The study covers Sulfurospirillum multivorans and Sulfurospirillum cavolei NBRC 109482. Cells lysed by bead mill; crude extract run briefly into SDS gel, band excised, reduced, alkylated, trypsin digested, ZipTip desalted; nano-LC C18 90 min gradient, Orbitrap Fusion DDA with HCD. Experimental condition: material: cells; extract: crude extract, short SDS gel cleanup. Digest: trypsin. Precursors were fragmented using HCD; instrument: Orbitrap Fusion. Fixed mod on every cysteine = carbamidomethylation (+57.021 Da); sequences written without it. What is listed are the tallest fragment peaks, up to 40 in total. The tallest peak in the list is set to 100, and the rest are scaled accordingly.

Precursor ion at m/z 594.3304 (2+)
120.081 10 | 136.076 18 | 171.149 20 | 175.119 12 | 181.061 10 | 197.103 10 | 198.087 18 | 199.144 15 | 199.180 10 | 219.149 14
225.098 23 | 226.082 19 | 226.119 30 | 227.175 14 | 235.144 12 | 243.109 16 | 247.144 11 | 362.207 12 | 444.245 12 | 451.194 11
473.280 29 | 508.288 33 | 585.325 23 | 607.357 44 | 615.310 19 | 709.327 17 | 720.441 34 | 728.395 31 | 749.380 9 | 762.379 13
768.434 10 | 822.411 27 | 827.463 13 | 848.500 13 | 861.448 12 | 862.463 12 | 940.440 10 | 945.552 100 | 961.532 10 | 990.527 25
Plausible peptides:
1. QNPQIVGIYR (99%)
PTMs: none; Chemical formula: C53H86N16O15; Theoretical neutral mass: 1186.6459 Da; Error: +0.3 ppm; Intensity explained: 52%; Bonds covered: 6 of 9; Source protein: UDP-glucose 6-dehydrogenase (ugd, A0AA86ANW5); Residues: 294-303; Species: Sulfurospirillum multivorans; Residues the ladder does not order: Q1-N2, G7-Y9
Fragment matches: 175.119: y1 | 508.288: y4 | 607.357: y5 | 720.441: y6 | 848.500: y7 | 945.552: y8 | 473.280: y8^2 | 243.109: b2 | 225.098: b2-H2O | 226.082: b2-NH3 | 451.194: b4-NH3 | 585.325: prec-H2O^2 | 226.119: PQ internal | 136.076: Y immonium